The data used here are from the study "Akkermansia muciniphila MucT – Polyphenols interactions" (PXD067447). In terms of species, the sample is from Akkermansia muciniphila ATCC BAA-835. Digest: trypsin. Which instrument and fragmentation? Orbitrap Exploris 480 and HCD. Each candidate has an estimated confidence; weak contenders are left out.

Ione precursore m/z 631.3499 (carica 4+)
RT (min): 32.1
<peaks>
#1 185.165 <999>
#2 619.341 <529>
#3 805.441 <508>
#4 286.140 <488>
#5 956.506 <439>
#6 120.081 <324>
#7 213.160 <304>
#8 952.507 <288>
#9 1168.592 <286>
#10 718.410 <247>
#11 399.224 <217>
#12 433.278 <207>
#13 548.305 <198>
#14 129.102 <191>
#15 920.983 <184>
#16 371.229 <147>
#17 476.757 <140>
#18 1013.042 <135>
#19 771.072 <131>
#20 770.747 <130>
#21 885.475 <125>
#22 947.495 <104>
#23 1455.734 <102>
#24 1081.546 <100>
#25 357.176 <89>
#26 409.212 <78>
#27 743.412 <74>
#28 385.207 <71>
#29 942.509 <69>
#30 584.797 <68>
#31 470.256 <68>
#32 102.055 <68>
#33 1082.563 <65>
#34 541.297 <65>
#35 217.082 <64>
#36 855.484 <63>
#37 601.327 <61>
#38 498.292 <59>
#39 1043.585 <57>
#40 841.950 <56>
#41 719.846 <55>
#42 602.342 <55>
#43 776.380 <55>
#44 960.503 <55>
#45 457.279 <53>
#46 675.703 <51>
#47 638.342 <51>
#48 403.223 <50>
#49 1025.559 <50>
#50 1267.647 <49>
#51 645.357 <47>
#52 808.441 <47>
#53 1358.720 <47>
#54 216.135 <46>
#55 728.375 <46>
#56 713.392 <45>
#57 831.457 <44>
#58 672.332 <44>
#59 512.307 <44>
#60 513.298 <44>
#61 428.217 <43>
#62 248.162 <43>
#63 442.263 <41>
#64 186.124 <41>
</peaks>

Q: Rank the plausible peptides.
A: VLGDLIAASKVSTVSEFSVADGKTK, 99%

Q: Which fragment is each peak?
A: y2 248.162; y4 433.278; y5 548.305; y6 619.341; y7 718.410; y8 805.441; y8++ 403.223; y9 952.507; y9++ 476.757; y10 1081.546; y11 1168.592; y11++ 584.797; y12 1267.647; y14 1455.734; y14++ 728.375; y16++ 841.950; y17++ 885.475; y18++ 920.983; y19++ 956.506; y20++ 1013.042; y20+++ 675.703; y21+++ 713.392; y23+++ 770.747; y24+++ 808.441; b2 213.160; b4 385.207; b5 498.292; y1-H2O 129.102; y6-H2O 601.327; y14-NH3++ 719.846; y19-H2O++ 947.495; a2 185.165; internal GK 186.124; internal SK 216.135; internal SE 217.082; internal LGD 286.140; internal LGDL 399.224; E immonium 102.055; F immonium 120.081

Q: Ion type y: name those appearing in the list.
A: y2, y4, y5, y6, y7, y8, y9, y10, y11, y12, y14, y16, y17, y18, y19, y20, y21, y23 and y24.

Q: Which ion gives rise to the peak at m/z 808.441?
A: What appears at m/z 808.441 is y24+++, namely the last 24 residues (LGDLIAASKVSTVSEFSVADGKTK), charge 3+.